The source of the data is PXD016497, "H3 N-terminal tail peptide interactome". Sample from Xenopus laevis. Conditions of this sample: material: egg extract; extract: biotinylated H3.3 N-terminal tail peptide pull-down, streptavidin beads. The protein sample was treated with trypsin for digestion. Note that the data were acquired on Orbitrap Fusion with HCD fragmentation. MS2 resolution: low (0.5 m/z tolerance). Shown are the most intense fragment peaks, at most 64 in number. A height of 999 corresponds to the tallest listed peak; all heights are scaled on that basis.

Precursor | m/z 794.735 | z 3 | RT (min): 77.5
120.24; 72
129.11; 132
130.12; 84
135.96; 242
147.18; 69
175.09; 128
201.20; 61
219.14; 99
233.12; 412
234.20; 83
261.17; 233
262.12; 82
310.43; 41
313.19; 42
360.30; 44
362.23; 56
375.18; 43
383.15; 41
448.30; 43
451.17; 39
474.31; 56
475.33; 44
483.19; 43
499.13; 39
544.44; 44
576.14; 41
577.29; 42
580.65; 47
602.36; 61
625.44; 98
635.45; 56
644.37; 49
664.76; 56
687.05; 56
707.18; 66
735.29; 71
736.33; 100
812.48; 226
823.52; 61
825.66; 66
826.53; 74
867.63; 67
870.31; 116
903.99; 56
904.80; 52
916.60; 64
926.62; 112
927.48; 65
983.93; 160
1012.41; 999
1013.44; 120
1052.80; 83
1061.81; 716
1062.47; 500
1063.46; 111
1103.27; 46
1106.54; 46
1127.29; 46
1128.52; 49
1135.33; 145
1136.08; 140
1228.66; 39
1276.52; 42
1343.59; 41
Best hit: IFVGNIDERTSEGEVTALFER
Match confidence: almost certain, 99%
PTMs: none; Molecular formula: C104H164N28O36; Calculated monoisotopic mass: 2381.1863 Da; Share of listed intensity explained: 52%; Cleavages seen: 11 of 20; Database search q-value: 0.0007; Measured neutral mass: 2381.183 Da; Order not fixed by the main ion series: E8-V15, A17-L18, F19-E20
Fragment assignments:
120.24  F immonium
175.09  y1
233.12  a2
261.17  b2
360.30  b3
451.17  y3
635.45  y5
644.37  b6
736.33  y6
812.48  y14++
870.31  y15++ or b8-H2O
926.62  y16++
983.93  y17++
1012.41  y18++
1052.80  y19-H2O++ or y19-NH3++
1061.81  y19++
1128.52  b10-NH3
1135.33  y20++
1343.59  b12-H2O